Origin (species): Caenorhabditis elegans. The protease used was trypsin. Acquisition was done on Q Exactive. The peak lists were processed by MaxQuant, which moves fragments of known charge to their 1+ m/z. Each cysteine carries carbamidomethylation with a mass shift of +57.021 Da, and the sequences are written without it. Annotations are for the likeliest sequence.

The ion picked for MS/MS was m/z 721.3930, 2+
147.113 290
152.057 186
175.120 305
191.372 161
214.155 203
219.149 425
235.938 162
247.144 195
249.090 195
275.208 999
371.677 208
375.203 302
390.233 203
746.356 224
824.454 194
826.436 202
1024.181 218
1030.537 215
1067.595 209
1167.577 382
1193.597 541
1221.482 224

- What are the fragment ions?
  * 147.113 = y(1)+
* 219.149 = a(2)+
* 247.144 = b(2)+
* 275.208 = y(2)+
* 375.203 = b(3)+
* 390.233 = y(3)+
* 824.454 = b(7)+
* 826.436 = y(7)+
* 1067.595 = y(9)+
* 1167.577 = b(10)+

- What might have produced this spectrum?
  VFQLQHAIDDKK, 0.99